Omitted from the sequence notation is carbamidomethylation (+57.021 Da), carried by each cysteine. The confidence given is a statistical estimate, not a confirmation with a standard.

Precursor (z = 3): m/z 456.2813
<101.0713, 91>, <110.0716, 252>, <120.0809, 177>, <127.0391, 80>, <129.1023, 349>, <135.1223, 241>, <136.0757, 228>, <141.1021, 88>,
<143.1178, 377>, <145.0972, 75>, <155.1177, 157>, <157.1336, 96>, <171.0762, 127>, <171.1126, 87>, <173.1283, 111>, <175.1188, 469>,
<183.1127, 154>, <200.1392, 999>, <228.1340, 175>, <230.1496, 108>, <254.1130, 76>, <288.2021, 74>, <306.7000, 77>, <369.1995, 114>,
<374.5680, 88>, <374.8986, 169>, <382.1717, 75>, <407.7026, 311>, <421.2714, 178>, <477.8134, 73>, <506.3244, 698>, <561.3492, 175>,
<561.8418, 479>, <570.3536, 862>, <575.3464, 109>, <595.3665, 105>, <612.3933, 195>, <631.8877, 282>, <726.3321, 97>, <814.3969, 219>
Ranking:
- NIQGITKPAIRR [99%]
Modified residues: none
Chemical formula: C59H107N21O16
Error: +1.2 ppm
Intensity explained: 58%
Bond coverage: 6 of 11
Protein match: Histone H4 (H4c1, P62806)
Protein's organism: Mus musculus
Precursor neutral mass: 1365.822 Da
Matched peaks: imm Q 101.0713, internal GI-CO 143.1178, internal GI 171.1126, y1+ 175.1188, a2+ 200.1392, b2+ 228.1340, internal TK 230.1496, y5++ 306.7000, y7++ 421.2714, y8++ 477.8134, y9++ 506.3244, y10-H2O++ 561.3492, y10-NH3++ 561.8418, y10++ 570.3536, y5-NH3+ 595.3665, y5+ 612.3933

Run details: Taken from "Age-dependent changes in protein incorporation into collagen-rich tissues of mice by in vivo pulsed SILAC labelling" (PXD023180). organism=Mus musculus. Recorded for this sample: treatment: pulsed SILAC heavy lysine diet. Peptides were produced with trypsin as the protease. Fragmentation method: HCD.